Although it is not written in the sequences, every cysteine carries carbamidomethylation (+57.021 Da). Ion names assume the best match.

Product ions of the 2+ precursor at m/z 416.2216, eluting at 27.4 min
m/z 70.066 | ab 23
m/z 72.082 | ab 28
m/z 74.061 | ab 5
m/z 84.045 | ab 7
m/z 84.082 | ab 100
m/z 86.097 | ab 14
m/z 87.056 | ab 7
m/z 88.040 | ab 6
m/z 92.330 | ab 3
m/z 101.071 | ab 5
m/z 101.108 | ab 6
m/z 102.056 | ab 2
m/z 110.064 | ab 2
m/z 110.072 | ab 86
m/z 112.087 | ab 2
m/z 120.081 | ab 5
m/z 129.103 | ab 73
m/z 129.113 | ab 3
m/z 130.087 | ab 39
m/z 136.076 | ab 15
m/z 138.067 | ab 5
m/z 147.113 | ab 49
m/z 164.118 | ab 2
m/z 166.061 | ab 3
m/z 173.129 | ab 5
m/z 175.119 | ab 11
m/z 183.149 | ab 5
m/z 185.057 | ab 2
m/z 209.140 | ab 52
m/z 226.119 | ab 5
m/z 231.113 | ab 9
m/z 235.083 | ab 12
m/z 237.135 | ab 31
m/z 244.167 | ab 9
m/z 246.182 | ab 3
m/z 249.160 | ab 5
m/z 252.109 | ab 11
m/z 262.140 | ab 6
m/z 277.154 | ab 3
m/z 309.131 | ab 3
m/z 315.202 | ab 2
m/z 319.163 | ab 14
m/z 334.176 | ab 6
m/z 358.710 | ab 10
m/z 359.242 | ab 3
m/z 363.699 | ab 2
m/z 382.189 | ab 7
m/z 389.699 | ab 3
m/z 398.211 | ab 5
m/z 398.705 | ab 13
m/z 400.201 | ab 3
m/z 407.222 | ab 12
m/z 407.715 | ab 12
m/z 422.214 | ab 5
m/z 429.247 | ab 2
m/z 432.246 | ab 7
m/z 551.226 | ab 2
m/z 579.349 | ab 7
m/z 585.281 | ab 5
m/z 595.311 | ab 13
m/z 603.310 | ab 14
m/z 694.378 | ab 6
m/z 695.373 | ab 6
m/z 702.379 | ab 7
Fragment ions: 147.113 y1 | 262.140 y2 | 319.163 y3 | 432.246 y4 | 595.311 y5 | 694.378 y6 | 237.135 b2 | 400.201 b3 | 129.103 y1-H2O | 130.087 y1-NH3 | 382.189 b3-H2O | 209.140 a2 | 407.222 prec-H2O++ | 249.160 internal YL-CO | 277.154 internal YL | 334.176 internal YLG | 72.082 immonium V | 84.082 immonium K-NH3 | 86.097 immonium L/I | 88.040 immonium D | 101.108 immonium K | 110.072 immonium H | 136.076 immonium Y
Proposed peptides:
  HVYLGDK [confident, 99%]
Modified residues: none | Formula: C38H58N10O11 | Error: -0.0 ppm | Cleavages seen: 6 of 6 | Source protein: Integrin alpha-5 (Itga5, P11688) | Protein positions: 668-674 | Order not fixed by the main ion series: none

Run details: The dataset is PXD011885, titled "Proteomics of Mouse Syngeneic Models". Organism of origin: Mus musculus. Sample conditions: strain: F9; tumor type: teratocarcinoma; extract: membrane-enriched fraction. The digest was prepared with trypsin. The mass spectrometer used was Q Exactive, with HCD as the fragmentation method.